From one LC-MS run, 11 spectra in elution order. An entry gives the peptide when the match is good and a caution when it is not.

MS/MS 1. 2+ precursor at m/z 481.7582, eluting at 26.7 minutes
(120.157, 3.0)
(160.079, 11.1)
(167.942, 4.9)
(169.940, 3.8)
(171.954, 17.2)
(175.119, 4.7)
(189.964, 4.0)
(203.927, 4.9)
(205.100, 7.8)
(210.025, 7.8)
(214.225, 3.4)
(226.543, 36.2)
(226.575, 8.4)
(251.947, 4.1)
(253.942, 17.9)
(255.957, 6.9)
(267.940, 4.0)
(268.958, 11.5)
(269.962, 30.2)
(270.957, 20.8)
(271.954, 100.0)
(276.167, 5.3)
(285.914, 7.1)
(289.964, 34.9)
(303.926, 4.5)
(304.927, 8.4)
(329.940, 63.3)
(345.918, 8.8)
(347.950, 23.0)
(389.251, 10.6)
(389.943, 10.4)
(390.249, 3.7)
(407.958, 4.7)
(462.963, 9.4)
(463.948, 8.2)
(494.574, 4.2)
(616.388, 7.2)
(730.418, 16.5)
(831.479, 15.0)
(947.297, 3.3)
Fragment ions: y1 (175.119); y2 (276.167); y3 (389.251); y5 (616.388); y6 (730.418); y7 (831.479); a2 (205.100)
Hits:
1) MTNNIITR	fairly confident, 90%
Elemental formula: C39H71N13O13S | Backbone bonds with an ion: 6 of 7

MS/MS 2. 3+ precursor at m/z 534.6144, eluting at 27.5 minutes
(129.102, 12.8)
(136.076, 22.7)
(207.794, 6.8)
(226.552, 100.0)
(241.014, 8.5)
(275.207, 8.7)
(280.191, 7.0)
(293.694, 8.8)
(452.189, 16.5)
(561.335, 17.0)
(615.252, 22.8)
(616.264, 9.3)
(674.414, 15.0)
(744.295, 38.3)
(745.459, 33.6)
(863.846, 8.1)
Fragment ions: y2 (275.207); y5 (561.335); y6 (674.414); y7 (745.459); b5 (452.189); b6 (615.252); b7 (744.295); y1-18 (129.102); imm Y (136.076)
Hits:
1) HADAGYEIAINTAKK	confident, 99%
Elemental formula: C70H112N20O23 | Backbone bonds with an ion: 7 of 14

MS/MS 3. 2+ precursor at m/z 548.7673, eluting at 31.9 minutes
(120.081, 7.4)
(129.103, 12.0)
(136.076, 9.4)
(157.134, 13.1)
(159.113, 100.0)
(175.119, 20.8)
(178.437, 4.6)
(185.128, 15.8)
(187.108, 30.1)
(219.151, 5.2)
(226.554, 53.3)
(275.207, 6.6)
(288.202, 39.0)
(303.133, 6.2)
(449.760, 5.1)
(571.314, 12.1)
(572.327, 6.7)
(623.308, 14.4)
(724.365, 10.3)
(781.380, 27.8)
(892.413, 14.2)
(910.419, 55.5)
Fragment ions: y1 (175.119); y2 (288.202); y5 (623.308); y6 (724.365); y7 (781.380); y8 (910.419); b2 (187.108); y8-18 (892.413); a2 (159.113); imm Y (136.076)
Hits:
1) SVEGTGYDLR	confident, 99%
Elemental formula: C46H73N13O18 | Backbone bonds with an ion: 6 of 9

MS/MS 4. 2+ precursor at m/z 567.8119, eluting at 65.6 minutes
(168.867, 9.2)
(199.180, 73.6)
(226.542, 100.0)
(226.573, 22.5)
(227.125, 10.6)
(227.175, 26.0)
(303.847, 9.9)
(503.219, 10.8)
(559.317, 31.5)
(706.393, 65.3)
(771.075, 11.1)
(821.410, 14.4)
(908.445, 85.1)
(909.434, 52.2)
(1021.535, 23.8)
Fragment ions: y5 (559.317); y6 (706.393); y7 (821.410); y8 (908.445); y9 (1021.535); b2 (227.175); a2 (199.180)
Hits:
1) ILSDFPSLSR	confident, 99%
Elemental formula: C51H83N13O16 | Backbone bonds with an ion: 5 of 9

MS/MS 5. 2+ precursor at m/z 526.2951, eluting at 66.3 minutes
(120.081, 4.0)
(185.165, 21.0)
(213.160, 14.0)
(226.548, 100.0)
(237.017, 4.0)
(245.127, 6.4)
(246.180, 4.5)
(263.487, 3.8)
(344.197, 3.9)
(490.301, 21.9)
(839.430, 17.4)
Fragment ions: y2 (246.180); y4 (490.301); y7 (839.430); b2 (213.160); a2 (185.165); internal PF (245.127); internal PFV (344.197); imm F (120.081)
Hits:
1) VLAYDPFVK	fairly confident, 90%
Elemental formula: C52H78N10O13 | Backbone bonds with an ion: 3 of 8

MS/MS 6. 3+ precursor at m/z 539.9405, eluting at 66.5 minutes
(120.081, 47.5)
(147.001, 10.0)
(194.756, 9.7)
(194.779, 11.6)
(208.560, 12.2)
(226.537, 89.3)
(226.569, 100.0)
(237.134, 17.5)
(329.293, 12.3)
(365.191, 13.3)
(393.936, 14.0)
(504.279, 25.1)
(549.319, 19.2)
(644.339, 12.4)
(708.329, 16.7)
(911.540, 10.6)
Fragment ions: y4 (504.279); y6 (708.329); b2 (237.134); b3 (365.191); b5 (549.319); y6-64 (644.339); imm F (120.081)
Hits:
1) VHQLAVDFGM(+15.99)DTLR	fairly confident, 90%
Elemental formula: C70H112N20O22S | Backbone bonds with an ion: 5 of 13

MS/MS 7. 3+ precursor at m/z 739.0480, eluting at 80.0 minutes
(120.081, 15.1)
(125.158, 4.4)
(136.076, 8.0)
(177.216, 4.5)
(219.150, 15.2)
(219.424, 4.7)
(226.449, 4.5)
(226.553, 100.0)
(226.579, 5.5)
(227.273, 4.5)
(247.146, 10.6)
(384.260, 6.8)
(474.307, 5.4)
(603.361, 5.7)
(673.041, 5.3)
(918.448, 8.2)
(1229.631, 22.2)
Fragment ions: y4 (474.307); y8 (918.448); y11 (1229.631); b2 (247.146); a2 (219.150); imm F (120.081); imm Y (136.076)
Hits:
1) FVYIDGKYPTIDAEEVLSR	tentative, 60%

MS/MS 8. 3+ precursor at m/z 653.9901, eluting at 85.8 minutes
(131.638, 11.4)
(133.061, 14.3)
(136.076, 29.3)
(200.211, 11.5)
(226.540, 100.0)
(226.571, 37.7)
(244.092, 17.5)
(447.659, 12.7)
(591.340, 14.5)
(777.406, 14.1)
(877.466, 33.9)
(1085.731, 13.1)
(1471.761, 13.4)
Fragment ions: y5 (591.340); y8 (877.466); y14^2+ (777.406); b2 (244.092); imm Y (136.076)
Hits:
1) DQYTVEAYLTGQIETTK	fairly confident, 90%
Elemental formula: C86H134N20O32 | Backbone bonds with an ion: 4 of 16

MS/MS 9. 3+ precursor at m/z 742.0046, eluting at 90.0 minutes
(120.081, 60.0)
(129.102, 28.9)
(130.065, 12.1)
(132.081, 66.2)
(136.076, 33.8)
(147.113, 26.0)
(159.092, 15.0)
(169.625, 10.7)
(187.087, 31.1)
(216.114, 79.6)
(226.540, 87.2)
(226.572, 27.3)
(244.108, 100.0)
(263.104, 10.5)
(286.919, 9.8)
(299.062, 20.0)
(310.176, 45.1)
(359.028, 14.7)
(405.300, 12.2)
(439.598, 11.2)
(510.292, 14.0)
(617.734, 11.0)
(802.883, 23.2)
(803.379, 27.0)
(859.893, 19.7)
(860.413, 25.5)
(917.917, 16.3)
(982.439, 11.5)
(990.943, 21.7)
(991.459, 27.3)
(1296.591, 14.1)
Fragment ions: y1 (147.113); y2 (310.176); y4 (510.292); y13^2+ (802.883); y16^2+ (990.943); b2 (244.108); y1-18 (129.102); y16-17^2+ (982.439); a2 (216.114); internal FD (263.104); imm F (120.081); imm Y (136.076); imm W (159.092); y13^2+ M+1 (803.379)
Hits:
1) GWFDNPMRPGMDFYTVYK	fairly confident, 90%
Elemental formula: C104H142N24O27S2 | Backbone bonds with an ion: 5 of 17

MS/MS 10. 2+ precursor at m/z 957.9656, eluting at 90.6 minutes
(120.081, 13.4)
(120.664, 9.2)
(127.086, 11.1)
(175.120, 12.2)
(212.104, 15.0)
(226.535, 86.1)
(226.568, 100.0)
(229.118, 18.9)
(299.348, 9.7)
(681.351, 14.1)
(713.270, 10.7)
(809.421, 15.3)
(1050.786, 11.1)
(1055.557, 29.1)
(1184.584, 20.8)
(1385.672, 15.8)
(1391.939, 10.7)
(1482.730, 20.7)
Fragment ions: y1 (175.120); y5 (681.351); y6 (809.421); y8 (1055.557); y9 (1184.584); y11 (1385.672); y12 (1482.730); b2 (229.118); imm F (120.081)
Hits:
1) IDFGPNSEVFQTLYER	confident, 99%
Elemental formula: C87H127N21O28 | Backbone bonds with an ion: 8 of 15

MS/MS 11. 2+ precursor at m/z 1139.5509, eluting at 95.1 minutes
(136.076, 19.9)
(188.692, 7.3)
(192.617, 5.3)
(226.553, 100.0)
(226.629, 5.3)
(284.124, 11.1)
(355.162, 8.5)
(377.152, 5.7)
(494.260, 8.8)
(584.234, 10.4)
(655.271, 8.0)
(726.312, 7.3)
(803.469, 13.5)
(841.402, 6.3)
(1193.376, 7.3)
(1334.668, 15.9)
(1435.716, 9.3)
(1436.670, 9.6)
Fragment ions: y4 (494.260); y7 (803.469); y12 (1334.668); y13 (1435.716); b5-18 (584.234); b6-18 (655.271); b7-18 (726.312); internal PDA (284.124); internal PDAA (355.162); imm Y (136.076)
Hits:
1) EPYPDAAVTPDGDFPLVFAEK	tentative, 60%

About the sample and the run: The sample was obtained from Fervidobacterium gondwanense DSM 13020. Conditions of this sample: strain: DSM 13020; genome: CP126501. Protease for the digest: trypsin. MS instrument: Orbitrap Exploris 480.